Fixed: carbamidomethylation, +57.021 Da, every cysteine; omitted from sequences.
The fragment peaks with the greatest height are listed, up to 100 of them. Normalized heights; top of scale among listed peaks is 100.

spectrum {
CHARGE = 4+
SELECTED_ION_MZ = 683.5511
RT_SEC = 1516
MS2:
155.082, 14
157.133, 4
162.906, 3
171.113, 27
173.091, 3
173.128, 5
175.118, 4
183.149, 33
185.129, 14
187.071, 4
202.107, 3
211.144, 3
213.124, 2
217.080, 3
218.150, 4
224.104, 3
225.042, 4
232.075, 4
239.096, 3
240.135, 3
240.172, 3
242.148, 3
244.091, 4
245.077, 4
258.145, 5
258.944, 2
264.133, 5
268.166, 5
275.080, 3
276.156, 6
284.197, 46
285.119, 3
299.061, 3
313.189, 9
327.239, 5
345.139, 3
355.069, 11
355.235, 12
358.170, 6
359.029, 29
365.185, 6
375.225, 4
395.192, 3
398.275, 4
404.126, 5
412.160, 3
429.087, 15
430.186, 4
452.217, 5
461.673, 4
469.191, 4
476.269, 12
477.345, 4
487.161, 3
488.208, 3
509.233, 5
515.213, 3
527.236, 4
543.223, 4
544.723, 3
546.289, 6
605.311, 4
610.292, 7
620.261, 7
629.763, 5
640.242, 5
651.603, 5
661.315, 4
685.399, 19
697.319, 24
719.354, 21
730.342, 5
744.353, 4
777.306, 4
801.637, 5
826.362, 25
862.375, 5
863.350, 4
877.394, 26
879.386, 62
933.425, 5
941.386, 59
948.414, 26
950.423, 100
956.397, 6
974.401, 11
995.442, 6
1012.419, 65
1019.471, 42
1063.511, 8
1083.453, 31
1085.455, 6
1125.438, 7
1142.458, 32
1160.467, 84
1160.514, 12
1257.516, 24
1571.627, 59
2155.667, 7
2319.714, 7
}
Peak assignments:
276.156 → y2 +EK
375.225 → y3 +V
476.269 → y4 +T
605.311 → y5 +E
719.354 → y6 +N
879.386 → y7 +C
950.423 → y8 +A
1063.511 → y9 +I
358.170 → b4
730.342 → b7 +KED
430.186 → b8^2 +E
974.401 → b9 +D
1160.467 → b11 +EG
1257.516 → b12 +P
1571.627 → b15 +PCG
862.375 → b24^3
258.145 → y2-H2O
956.397 → b9-H2O
1085.455 → b10-H2O
543.223 → b10-H2O^2
1142.458 → b11-H2O
620.261 → b12-H2O^2
777.306 → b15-H2O^2
268.166 → int. GPI
345.139 → int. NET
404.126 → int. CNE
Proposed sequence: KGGDKEDEDEGPPCGPIACNETVEK
Confidence: 0.99
Modified residues: only the fixed ones
Formula: C110H175N31O46S2
Calculated monoisotopic mass: 2730.1749 Da
Stretches of unproven order: K1-D4, K5-D7, E10-G11, P13-G15
Further peaks fit a co-eluting peptide: GILAADESTGSM[+15.9949]AK (2+), giving b2 171.113, y2 218.150, b3 284.197, b4 355.235, y3 365.185, y4 452.217, y7 697.319, y8 826.362, y9 941.386, y10 1012.419, y11 1083.453

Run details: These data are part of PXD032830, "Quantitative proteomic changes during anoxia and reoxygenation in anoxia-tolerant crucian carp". Recorded for this sample: organism: Carassius carassius. The sample was digested using trypsin. Source instrument: Q Exactive.